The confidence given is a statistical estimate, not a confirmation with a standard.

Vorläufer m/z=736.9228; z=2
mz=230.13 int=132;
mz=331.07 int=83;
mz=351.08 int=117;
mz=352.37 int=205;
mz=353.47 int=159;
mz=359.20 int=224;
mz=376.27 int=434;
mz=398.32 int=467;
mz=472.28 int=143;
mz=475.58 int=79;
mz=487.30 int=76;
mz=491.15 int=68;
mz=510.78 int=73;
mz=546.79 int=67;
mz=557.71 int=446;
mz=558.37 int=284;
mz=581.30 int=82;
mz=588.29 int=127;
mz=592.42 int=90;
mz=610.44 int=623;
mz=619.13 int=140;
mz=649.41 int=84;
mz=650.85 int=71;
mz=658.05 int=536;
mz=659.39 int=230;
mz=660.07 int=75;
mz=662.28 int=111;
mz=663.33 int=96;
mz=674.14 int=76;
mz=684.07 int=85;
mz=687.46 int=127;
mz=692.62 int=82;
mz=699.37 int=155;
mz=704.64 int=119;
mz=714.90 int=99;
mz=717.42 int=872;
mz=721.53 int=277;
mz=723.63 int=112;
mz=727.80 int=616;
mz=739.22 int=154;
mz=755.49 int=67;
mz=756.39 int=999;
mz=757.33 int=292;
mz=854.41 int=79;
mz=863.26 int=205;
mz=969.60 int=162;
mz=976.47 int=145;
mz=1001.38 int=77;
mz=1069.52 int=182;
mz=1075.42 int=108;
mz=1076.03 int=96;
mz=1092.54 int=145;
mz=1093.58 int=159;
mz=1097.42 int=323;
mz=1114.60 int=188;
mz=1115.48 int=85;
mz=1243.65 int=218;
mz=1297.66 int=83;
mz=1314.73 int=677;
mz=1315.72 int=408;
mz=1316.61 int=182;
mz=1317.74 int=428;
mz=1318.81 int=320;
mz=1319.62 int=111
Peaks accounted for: 331.07 -> a1 | 359.20 -> b1 | 376.27 -> y1 | 472.28 -> b2 | 557.71 -> y7 2+ | 588.29 -> y3 | 717.42 -> y4 | 727.80 -> p-H2O 2+ | 756.39 -> b4 | 757.33 -> b4 isotope | 854.41 -> y5 | 1001.38 -> y6 | 1069.52 -> a7 | 1097.42 -> b7 | 1114.60 -> y7 | 1115.48 -> y7 isotope
Candidate peptides:
#1 (+229.16)-ELFDELVK(+229.16) + a sodium ion in place of a proton (+21.982 Da) (site open) 90%

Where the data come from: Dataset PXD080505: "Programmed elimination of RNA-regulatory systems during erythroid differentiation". The study's record names Homo sapiens and Mus musculus. Sample details: material: sorted blood reticulocytes; method: TMT multiplexed, SPS-MS3 with FAIMS; fraction: BPRP fraction 04. Digestion protease: trypsin. Fragment ions were generated by CID. Fragment masses are of low resolution, good to about 0.5 m/z.